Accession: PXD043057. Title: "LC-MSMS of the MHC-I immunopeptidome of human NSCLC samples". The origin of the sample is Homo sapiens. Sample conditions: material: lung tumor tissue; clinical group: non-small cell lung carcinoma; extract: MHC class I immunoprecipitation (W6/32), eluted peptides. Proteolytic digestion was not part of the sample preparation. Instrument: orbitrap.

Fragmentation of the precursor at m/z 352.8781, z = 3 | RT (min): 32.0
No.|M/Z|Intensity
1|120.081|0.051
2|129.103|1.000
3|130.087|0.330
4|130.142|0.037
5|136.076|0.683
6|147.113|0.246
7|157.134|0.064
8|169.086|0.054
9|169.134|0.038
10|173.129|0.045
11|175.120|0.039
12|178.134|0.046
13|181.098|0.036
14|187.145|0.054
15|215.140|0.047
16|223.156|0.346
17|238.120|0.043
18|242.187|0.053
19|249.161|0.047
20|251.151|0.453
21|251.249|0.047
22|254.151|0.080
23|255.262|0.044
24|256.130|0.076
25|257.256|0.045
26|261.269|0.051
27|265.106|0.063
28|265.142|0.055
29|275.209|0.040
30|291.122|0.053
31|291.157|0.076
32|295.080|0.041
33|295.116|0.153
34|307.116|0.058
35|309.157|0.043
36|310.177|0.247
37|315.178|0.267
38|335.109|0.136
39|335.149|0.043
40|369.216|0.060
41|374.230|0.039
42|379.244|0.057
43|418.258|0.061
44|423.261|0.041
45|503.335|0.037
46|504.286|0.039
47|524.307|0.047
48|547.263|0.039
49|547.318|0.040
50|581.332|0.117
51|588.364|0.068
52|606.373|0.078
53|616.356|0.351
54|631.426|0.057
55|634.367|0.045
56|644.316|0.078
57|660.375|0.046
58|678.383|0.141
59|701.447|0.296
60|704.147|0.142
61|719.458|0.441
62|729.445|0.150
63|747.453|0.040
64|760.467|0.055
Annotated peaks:
129.103  y1-H2O
130.087  y1-NH3
136.076  Y immonium
147.113  y1
187.145  int. TL-CO
215.140  int. TL
223.156  a2
238.120  int. PGT-H2O
242.187  int. LK
251.151  b2
256.130  int. PGT
310.177  y2
369.216  int. PGTL
374.230  b7²⁺
379.244  b3
423.261  y3
524.307  y4
581.332  y5
606.373  a6
616.356  b6-H2O
634.367  b6
660.375  y6-H2O
678.383  y6
719.458  a7
729.445  b7-H2O
747.453  b7
Proposed peptide: HLKPGTLYK (0.99)
Elemental formula: C50H81N13O12; Calculated mass: 1055.6128 Da; Mass error: -0.3 ppm; Intensity explained: 66%; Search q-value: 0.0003; Protein's organism: Homo sapiens